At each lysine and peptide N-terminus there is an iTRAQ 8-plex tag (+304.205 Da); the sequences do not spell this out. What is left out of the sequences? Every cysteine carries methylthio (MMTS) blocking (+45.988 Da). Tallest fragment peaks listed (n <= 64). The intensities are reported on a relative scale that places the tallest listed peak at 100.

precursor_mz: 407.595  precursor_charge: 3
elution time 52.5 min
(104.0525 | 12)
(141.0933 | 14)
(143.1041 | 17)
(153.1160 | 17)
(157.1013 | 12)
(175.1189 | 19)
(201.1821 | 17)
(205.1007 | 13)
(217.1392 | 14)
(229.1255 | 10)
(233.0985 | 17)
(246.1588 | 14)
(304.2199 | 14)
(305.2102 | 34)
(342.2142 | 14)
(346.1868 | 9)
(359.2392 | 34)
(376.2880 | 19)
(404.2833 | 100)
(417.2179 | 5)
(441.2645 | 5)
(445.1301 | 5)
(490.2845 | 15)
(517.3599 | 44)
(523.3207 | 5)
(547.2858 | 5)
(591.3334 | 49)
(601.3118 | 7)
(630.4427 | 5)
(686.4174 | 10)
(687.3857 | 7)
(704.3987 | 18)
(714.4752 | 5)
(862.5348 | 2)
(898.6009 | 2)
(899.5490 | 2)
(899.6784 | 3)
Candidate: VLLTMIAR
Confidence in the match: very strong
PTMs: only the fixed ones
Monoisotopic mass: 1219.7629 Da
Share of listed intensity explained: 68%
Backbone bonds with an ion: 7 of 7
From protein: Vesicle-trafficking protein SEC22b (SEC22B, O75396)
Residues: 2-9
Observed mass: 1219.763 Da
Residues whose order the peaks leave open: none
Assignments: 104.0525: immonium M; 175.1189: y1; 229.1255: y2-NH3; 246.1588: y2; 305.2102: whole tag; 342.2142: y3-NH3; 359.2392: y3; 376.2880: a1; 404.2833: b1; 417.2179: internal-TMIA; 490.2845: y4; 517.3599: b2; 591.3334: y5; 630.4427: b3; 687.3857: y6-NH3; 704.3987: y6; 862.5348: b5

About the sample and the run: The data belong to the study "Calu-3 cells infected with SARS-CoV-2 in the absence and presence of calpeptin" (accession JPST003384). The sample analysed here came from Homo sapiens. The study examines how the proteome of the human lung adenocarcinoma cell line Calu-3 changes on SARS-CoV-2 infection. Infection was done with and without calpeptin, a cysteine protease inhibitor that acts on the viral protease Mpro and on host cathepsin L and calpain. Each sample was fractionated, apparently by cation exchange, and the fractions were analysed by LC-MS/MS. Sample conditions: strain: Calu-3; material: cells. Proteins were subjected to digestion with trypsin. Recorded on TripleTOF 5600.